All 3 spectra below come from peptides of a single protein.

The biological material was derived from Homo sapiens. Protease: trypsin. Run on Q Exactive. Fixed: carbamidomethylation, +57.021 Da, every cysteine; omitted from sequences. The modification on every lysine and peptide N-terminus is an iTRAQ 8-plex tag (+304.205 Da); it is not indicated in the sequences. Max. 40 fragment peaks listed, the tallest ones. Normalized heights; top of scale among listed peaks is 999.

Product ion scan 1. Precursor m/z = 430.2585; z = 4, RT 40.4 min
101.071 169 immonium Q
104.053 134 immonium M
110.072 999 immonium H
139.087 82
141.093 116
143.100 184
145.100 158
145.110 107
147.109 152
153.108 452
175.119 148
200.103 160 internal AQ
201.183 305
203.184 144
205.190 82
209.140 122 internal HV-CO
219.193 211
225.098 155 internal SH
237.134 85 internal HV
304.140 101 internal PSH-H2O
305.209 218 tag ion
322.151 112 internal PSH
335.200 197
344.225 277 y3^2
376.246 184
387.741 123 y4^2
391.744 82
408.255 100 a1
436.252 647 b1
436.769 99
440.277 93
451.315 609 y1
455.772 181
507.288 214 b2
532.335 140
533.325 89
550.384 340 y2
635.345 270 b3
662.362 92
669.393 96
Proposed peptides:
- MAQLVPSHVK: 99%

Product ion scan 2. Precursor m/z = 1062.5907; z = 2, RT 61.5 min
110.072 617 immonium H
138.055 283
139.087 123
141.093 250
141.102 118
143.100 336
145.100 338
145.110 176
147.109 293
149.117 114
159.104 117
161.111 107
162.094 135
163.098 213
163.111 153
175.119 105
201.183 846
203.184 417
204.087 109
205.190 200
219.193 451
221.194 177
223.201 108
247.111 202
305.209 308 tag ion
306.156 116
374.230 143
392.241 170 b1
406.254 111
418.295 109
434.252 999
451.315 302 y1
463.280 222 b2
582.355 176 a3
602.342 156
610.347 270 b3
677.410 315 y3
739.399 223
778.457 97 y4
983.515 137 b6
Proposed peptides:
- SAFPFELLHTPEK: 99%

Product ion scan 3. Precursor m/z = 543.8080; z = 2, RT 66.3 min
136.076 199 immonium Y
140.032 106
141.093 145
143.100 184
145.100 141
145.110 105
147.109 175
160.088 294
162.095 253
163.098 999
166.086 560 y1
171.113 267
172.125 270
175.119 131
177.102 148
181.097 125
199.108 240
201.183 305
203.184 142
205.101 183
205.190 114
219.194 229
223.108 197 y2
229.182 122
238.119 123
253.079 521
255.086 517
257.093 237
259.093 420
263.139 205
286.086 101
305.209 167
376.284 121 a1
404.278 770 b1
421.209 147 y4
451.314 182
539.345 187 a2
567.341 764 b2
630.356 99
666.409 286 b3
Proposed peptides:
- VYVPTGF: 95%

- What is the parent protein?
  Epoxide hydrolase 1 (EPHX1, P07099).

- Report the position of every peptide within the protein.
  MAQLVPSHVK (235-244), VYVPTGF (392-398), SAFPFELLHTPEK (399-411).

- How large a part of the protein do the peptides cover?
  Residue count: 30 covered of 455 total (7%).